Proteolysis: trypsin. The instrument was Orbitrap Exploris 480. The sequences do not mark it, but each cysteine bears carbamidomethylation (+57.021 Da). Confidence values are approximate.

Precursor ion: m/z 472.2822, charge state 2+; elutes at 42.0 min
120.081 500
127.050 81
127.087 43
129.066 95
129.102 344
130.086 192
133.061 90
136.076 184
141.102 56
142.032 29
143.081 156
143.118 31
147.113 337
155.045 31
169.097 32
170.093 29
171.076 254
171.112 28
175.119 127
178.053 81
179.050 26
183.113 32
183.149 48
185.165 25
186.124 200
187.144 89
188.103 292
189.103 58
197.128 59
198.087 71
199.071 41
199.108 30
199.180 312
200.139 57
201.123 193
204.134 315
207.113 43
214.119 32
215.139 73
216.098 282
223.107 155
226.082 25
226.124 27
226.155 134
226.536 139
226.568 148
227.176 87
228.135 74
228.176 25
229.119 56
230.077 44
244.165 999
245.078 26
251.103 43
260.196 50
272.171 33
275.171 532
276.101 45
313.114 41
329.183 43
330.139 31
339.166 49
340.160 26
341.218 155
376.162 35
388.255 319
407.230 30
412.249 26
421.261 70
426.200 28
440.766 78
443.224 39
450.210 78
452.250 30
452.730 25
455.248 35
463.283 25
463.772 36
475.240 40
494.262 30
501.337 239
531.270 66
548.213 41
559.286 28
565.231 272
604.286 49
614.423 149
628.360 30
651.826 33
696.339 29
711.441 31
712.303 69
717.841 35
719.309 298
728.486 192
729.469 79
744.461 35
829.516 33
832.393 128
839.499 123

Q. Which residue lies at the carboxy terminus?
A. The residue is lysine (K).

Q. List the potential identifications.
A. NTNLLIAGK
Probability: 99%

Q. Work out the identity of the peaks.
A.
| m/z | ion |
|---|---|
| 147.113 | y1 |
| 204.134 | y2 |
| 275.171 | y3 |
| 388.255 | y4 |
| 501.337 | y5 |
| 614.423 | y6 |
| 829.516 | y8 |
| 216.098 | b2 |
| 330.139 | b3 |
| 443.224 | b4 |
| 129.102 | y1-H2O |
| 130.086 | y1-NH3 |
| 186.124 | y2-H2O |
| 711.441 | y7-NH3 |
| 198.087 | b2-H2O |
| 199.071 | b2-NH3 |
| 313.114 | b3-NH3 |
| 426.200 | b4-NH3 |
| 188.103 | a2 |
| 463.772 | parent-NH3++ |
| 329.183 | int(TNL) |
| 341.218 | int(NLL) |

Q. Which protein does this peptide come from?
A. Adenosylhomocysteinase (CBS1_00885, A0ABX5QPY3), residues 194 to 202.

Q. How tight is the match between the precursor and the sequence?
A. Error in ppm: 0.0 (calculated m/z 472.2822).